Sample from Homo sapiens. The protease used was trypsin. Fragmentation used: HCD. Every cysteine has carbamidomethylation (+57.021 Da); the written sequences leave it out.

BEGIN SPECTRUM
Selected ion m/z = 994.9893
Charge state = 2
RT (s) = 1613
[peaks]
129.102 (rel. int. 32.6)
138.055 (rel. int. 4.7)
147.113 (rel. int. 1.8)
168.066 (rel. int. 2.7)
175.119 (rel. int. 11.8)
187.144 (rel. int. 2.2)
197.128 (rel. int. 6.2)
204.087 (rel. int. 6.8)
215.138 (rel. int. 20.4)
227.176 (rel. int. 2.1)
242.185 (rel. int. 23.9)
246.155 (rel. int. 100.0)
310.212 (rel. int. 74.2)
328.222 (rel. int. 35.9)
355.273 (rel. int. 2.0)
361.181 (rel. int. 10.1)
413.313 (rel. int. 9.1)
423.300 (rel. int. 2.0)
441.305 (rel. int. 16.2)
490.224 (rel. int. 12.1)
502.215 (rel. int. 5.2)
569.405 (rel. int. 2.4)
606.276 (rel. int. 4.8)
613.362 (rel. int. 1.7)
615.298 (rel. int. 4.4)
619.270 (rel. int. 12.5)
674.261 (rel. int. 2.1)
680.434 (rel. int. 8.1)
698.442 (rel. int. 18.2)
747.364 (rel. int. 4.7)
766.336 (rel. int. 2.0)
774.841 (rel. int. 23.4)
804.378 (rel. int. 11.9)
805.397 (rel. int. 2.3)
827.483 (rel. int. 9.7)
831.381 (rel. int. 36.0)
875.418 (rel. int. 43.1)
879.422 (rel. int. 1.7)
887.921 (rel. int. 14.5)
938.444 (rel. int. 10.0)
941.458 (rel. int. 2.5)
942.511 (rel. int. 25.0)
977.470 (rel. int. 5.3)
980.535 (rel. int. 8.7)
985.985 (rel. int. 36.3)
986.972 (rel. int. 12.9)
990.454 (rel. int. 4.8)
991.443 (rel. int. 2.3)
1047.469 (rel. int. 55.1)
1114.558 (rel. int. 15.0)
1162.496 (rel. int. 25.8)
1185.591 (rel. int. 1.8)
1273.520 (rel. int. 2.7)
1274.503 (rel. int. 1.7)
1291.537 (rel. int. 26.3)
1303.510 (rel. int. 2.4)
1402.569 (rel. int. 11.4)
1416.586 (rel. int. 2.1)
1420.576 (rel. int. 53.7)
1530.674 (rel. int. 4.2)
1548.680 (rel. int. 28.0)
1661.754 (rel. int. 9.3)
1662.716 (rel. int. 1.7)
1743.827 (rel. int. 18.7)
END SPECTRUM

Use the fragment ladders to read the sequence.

The precursor at m/z 994.9893, charge 2+, has a neutral mass of 1987.964 Da.

For the y series, read from the C-terminus and start from water plus a proton (19.018):
y1 175.119: +156.101 = R
y2 246.155: +71.036 = A
y3 361.181: +115.026 = D
y4 490.224: +129.043 = E
y5 619.270: +129.046 = E
y6 747.364: +128.094 = K
y7 804.378: +57.014 = G
y8 875.418: +71.040 = A
y9 990.454: +115.036 = D
y10 1047.469: +57.015 = G
y11 1162.496: +115.027 = D
y12 1291.537: +129.041 = E
y13 1420.576: +129.039 = E
y14 1548.680: +128.104 = K
y15 1661.754: +113.074 = L/I
Step from the final y ion to the whole peptide (MH+): 327.22 = an open gap

Reading the b ions from the N-terminus, with a proton (1.007) as the start:
b2 215.138: +214.131 = a gap that fits L/I + T (order open)
b3 328.222: +113.084 = L/I
b4 441.305: +113.083 = L/I
b5 569.405: +128.100 = K
b6 698.442: +129.037 = E
b7 827.483: +129.041 = E
b8 942.511: +115.028 = D
b10 1114.558: +172.047 = a gap that fits D + G (order open)
b11 1185.591: +71.033 = A
b 1743.827: +558.236 = an open gap
From the end of the b ladder to the whole peptide (MH+, less water): 227.13 = a gap that fits A + R, or L/I + N, or Q + V (order open)

Result: <gap 214.131>LLKEEDGDAGKEEDAR, incomplete where a mass is shown. Read L as L or I.

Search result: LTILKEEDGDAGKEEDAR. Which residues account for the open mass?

214.131 Da is LT, whose residues add up to 214.132.
Peptide mass: 1987.970 Da (calculated).

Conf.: 0.99
Assignments: 175.119 [y1] | 187.144 [a2] | 197.128 [b2-H2O] | 215.138 [b2] | 227.176 [internal IL] | 242.185 [internal LK] | 246.155 [y2] | 310.212 [b3-H2O] | 328.222 [b3] | 361.181 [y3] | 413.313 [a4] | 423.300 [b4-H2O] | 441.305 [b4] | 490.224 [y4] | 502.215 [internal KEED] | 569.405 [b5] | 619.270 [y5] | 680.434 [b6-H2O] | 698.442 [b6] | 747.364 [y6] | 766.336 [y14-NH3(2+)] | 774.841 [y14(2+)] | 804.378 [y7] | 827.483 [b7] | 831.381 [y15(2+)] | 875.418 [y8] | 887.921 [y16(2+)] | 938.444 [y17(2+)] | 942.511 [b8] | 985.985 [parent-H2O(2+)] | 990.454 [y9] | 1047.469 [y10] | 1114.558 [b10] | 1162.496 [y11] | 1185.591 [b11] | 1273.520 [y12-H2O] | 1274.503 [y12-NH3] | 1291.537 [y12] | 1402.569 [y13-H2O] | 1420.576 [y13] | 1530.674 [y14-H2O] | 1548.680 [y14] | 1661.754 [y15] | 1743.827 [b16]